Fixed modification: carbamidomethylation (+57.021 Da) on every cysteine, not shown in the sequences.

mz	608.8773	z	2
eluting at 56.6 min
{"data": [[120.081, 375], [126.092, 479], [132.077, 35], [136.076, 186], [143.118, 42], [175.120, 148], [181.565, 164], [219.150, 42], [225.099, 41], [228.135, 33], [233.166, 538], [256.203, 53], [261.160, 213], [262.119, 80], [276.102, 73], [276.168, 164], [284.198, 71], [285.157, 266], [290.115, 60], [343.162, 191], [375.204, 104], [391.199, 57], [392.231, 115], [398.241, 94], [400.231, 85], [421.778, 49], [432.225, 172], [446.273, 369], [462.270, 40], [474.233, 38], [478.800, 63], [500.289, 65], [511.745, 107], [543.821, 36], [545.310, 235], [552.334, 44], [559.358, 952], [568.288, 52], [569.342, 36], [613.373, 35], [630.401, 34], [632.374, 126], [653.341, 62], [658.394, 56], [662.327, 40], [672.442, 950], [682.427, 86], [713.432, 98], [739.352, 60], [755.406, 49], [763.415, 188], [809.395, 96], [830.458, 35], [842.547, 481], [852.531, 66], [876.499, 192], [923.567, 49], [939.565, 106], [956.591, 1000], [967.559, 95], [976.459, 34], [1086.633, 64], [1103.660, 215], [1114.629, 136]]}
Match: IFNK(ac)ILK(ac)TR
Reliability: strong
Theoretical neutral mass: 1215.7339 Da
Cleavages seen: 8 of 8
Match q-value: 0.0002
Organism: Saccharomyces cerevisiae
Fragment annotation:
956.591 y(7)
559.358 y(4)
672.442 y(5)
233.166 a(2)
842.547 y(6)
126.092 immonium K(ac)-NH3
120.081 immonium F
446.273 y(3)
285.157 NK(ac) internal
545.310 b(4)
1103.660 y(8)
261.160 b(2)
432.225 FNK(ac) internal
276.168 y(2)
175.120 y(1)
939.565 y(7)-NH3
375.204 b(3)
398.241 NK(ac)I internal
262.119 FN internal
284.198 K(ac)I internal
1086.633 y(8)-NH3
478.800 y(7)++
658.394 b(5)
256.203 K(ac)I-CO internal
923.567 b(7)-H2O
421.778 y(6)++
552.334 y(8)++
143.118 immonium K(ac)
543.821 y(8)-NH3++
630.401 a(5)

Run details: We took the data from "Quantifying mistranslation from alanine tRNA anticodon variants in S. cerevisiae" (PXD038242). Sample: Saccharomyces cerevisiae. Experimental condition: material: cells; medium: medium lacking leucine and uracil. The sample was digested using trypsin. Fragmentation was carried out by HCD, with Orbitrap Eclipse as the instrument.